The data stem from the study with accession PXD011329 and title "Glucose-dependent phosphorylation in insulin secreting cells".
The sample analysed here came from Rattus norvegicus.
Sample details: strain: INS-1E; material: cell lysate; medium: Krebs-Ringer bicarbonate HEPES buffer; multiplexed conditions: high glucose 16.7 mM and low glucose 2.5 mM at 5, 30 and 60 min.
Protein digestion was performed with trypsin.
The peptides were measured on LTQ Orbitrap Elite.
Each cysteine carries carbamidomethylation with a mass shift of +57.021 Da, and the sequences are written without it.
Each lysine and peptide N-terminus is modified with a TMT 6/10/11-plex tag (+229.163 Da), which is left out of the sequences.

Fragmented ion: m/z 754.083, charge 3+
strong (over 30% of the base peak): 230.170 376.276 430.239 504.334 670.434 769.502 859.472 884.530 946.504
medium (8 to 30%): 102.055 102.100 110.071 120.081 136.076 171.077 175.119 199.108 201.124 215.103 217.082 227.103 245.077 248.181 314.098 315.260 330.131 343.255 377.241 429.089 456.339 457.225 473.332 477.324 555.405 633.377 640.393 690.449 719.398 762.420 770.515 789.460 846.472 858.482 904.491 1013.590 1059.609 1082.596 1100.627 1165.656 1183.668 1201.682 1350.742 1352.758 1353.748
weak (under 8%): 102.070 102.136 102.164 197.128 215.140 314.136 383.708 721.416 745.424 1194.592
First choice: LLVDVDESTLSPEEQK (confident, 99%)
Molecular formula: C93[13C]8H168N20[15N]2O35 | Monoisotopic mass: 2259.2252 Da | Intensity explained: 67% | Backbone bonds with an ion: 12 of 15 | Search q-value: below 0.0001 | Source protein: Splicing factor 3B subunit 1 (Sf3b1, G3V7T6) | Location: 478-493 | Taxon: Rattus norvegicus | Observed mass: 2259.227 Da
Fragment matches:
y1 376.28
y2 504.33
y3 633.38
y4 762.42
y5 859.47
y5^2 430.24
y6 946.50
b1 343.26
b2 456.34
b3 555.41
b4 670.43
b5 769.50
b6 884.53
b8-H2O 1082.60
a1 315.26
int TL-H2O 197.13
int PE-CO 199.11
int LS 201.12
int VD 215.10
int TL 215.14
int ES 217.08
int PE 227.10
int DE 245.08
int SPE 314.14
int DVD 330.13
immonium E 102.06
intact tag 230.17